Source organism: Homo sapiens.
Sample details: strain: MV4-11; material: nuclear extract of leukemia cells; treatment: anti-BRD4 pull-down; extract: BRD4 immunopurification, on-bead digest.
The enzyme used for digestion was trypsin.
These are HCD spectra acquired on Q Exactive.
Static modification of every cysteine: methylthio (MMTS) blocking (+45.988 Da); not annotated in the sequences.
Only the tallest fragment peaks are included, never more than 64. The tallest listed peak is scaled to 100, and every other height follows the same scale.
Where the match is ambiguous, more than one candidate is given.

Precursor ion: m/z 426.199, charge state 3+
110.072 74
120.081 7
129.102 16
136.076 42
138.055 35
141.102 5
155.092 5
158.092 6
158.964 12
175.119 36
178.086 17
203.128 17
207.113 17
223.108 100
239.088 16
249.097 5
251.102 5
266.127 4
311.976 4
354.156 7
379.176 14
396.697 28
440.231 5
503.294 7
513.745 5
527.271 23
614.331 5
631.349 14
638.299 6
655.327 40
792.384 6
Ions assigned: 175.119 is y1 +R; 440.231 is y3 +QH; 527.271 is y4 +S; 655.327 is y5 +Q; 792.384 is y6 +H; 396.697 is y6^2; 513.745 is y8^2 +SF; 251.102 is b2 +SY; 158.092 is y1-17; 638.299 is y5-17; 223.108 is a2; 110.072 is Imm-H; 120.081 is Imm-F; 136.076 is Imm-Y
Sequence: SYSFHQSQHR (very high, 99%)
Mods: none | Molecular formula: C55H77N19O17 | Theoretical neutral mass: 1275.5745 Da | Source protein: Periphilin-1 (PPHLN1, Q8NEY8) | Organism: Homo sapiens